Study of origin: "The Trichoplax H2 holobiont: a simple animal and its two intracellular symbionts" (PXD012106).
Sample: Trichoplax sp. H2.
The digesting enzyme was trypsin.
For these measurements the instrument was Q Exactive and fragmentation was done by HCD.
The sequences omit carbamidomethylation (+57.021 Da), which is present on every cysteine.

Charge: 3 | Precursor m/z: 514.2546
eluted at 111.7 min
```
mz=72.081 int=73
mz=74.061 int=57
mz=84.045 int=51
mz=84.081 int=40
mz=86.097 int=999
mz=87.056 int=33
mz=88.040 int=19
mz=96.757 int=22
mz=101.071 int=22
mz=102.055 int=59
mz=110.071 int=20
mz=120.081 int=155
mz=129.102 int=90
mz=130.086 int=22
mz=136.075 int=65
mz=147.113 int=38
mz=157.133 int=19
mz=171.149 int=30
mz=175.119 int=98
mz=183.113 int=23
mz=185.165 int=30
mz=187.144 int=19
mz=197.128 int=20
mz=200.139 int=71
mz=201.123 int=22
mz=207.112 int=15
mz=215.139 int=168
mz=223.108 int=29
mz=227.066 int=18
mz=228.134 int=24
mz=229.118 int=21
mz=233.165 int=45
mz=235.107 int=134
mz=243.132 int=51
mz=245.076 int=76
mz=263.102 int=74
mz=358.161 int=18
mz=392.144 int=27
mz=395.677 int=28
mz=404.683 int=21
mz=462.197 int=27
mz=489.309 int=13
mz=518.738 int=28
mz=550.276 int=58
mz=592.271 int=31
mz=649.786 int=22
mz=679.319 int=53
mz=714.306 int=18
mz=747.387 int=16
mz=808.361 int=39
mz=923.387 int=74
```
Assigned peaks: y1^2 74.061, immonium E-H2O 84.045, immonium K-NH3 84.081, immonium L/I 86.097, a1 87.056, immonium Q 101.071, immonium E 102.055, y1-H2O 129.102, y1-NH3 130.086, immonium Y 136.075, y1 147.113, internal LS-H2O 183.113, internal TL-CO 187.144, internal TL-H2O 197.128, a2 200.139, internal LS 201.123, internal TL 215.139, b2 228.134, b5 592.271, y6 747.387
Candidates: {"NLSYNTTEETLQK": "90%"}
Precursor mass error: +0.2 ppm
Cleavages seen: 4 of 12
From protein: RRM domain-containing protein (TRIADDRAFT_57615, B3RZY1)
Observed mass: 1539.742 Da
Apparently also in the isolation window: IEDFIDEESCKR, charge 3, m/z 514.24; its peaks: y1 175.119, b2 243.132, b3 358.161, y4 550.276, y5 679.319, y6 808.361, y7 923.387